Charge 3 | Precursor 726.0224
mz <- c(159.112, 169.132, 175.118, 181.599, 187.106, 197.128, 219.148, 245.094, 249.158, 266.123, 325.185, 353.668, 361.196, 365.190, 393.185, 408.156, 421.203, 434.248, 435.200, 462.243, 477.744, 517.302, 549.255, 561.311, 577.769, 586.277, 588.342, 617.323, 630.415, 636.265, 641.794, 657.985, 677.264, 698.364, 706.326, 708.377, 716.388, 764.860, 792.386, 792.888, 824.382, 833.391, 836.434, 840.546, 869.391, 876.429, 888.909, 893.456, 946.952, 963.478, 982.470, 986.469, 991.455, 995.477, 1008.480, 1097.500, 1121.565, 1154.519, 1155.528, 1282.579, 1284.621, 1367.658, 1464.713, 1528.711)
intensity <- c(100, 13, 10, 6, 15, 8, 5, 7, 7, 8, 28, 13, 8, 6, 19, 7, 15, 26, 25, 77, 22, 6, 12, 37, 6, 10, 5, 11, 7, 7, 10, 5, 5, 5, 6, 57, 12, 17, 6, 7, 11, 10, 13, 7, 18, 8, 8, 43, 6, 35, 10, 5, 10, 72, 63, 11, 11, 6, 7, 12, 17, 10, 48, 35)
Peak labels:
159.112,a2+
169.132,int VP-CO
175.118,y1+
187.106,b2+
197.128,int VP
245.094,int PM[Oxidation]
266.123,int QH
325.185,int PVQ
361.196,y2+
365.190,int VQH
408.156,int PM[Oxidation]Y
462.243,y3+
561.311,y4+
636.265,int PM[Oxidation]YID
706.326,int PVQHPM[Oxidation]
708.377,y5+
764.860,y12++
824.382,y13-H2O++
833.391,y13++
836.434,y6+
876.429,y7-NH3+
888.909,y14-NH3++
893.456,y7+
946.952,y15++
963.478,y16-CH4SO++
986.469,y16-H2O++
991.455,y8-NH3+
995.477,y16++
1008.480,y8+
1121.565,y9+
1284.621,y10+
1367.658,y11-CH4SO+
1464.713,y12-CH4SO+
1528.711,y12+
Proposed peptide: SVPVQHPM[Oxidation]YIDGQFVTWR
Assignment confidence: 0.99
Competing matches: none
Modified residues: oxidation on M8
Formula: C100H146N26O27S
Calculated mass: 2175.0571 Da
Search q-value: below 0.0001
Precursor neutral mass: 2175.045 Da

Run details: Cleaved with trypsin. For these measurements the instrument was Orbitrap Fusion Lumos and fragmentation was done by HCD.